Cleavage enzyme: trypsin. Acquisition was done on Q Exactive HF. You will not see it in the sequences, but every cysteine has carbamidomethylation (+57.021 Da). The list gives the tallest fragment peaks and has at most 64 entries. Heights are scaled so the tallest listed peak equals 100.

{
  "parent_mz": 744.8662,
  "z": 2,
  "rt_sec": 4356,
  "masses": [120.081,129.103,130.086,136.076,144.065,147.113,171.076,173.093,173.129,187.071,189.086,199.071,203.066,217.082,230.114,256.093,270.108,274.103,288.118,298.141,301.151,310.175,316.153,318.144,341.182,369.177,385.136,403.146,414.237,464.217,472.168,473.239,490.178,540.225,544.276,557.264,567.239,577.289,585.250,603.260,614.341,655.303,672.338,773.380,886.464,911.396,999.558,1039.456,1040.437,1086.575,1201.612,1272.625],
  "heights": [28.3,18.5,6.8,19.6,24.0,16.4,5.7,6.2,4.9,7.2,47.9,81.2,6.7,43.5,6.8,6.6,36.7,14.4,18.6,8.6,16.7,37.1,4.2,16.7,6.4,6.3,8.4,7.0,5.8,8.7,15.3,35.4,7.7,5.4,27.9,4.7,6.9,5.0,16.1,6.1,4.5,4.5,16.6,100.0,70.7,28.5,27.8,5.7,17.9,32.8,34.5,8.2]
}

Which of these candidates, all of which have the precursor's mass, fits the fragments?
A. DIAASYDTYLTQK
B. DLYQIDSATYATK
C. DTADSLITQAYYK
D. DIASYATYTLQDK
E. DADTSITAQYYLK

C, peptide DTADSLITQAYYK.

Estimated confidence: confident, 99%
Annotated peaks: 129.103 -> y1-H2O+ | 130.086 -> y1-NH3+ | 136.076 -> Imm-Y | 147.113 -> y1+ | 173.093 -> int(TA) | 187.071 -> int(AD) | 189.086 -> a2+ | 199.071 -> b2-H2O+ | 203.066 -> int(DS) | 217.082 -> b2+ | 230.114 -> int(TQ) | 256.093 -> int(ADS-H2O) | 270.108 -> b3-H2O+ | 274.103 -> int(ADS) | 288.118 -> b3+ | 301.151 -> int(TQA) | 310.175 -> y2+ | 385.136 -> b4-H2O+ | 403.146 -> b4+ | 414.237 -> int(ITQA) | 464.217 -> int(TQAY) | 472.168 -> b5-H2O+ | 473.239 -> y3+ | 490.178 -> b5+ | 544.276 -> y4+ | 585.250 -> b6-H2O+ | 603.260 -> b6+ | 655.303 -> y5-NH3+ | 672.338 -> y5+ | 773.380 -> y6+ | 886.464 -> y7+ | 999.558 -> y8+ | 1086.575 -> y9+ | 1201.612 -> y10+ | 1272.625 -> y11+